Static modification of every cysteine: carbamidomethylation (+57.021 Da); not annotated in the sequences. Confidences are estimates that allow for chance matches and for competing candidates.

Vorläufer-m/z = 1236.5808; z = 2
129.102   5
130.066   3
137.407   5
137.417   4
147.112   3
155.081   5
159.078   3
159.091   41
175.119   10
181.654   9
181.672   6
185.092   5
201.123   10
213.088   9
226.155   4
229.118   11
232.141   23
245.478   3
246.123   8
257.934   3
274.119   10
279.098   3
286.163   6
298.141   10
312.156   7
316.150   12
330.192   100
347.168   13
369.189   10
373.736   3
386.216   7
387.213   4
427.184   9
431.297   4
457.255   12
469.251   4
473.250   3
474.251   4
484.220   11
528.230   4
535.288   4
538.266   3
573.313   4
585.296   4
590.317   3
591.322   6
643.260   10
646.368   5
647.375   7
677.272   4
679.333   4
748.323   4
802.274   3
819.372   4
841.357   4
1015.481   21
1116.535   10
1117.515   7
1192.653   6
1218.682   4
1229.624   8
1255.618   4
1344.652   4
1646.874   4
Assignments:
ion	m/z
y1	175.119
y2	232.141
y3	347.168
y7	748.323
y10	1015.481
y11	1116.535
y12	1229.624
y13	1344.652
b2	229.118
b3	316.150
b3-H2O	298.141
b4-H2O	484.220
a2	201.123
int(VPD)	312.156
int(PDVD)	427.184
int(PDVDT)	528.230
int(PDVDTD)	643.260
imm(W)	159.091
Best hit: DLSWVPDVDTDITPVAANTDDGR (near certain)
Formula: C105H162N28O41
Calculated monoisotopic mass: 2471.1452 Da
Precursor error: +0.7 ppm
Cleavages seen: 10 of 22
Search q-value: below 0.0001
Organism: Mycobacterium tuberculosis
Order taken from the database: D1-L2, W4-T10, P14-A16, A17-D20

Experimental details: The sample is from Mycobacterium tuberculosis H37Rv. The protease used was trypsin. Acquisition was done on Orbitrap Eclipse.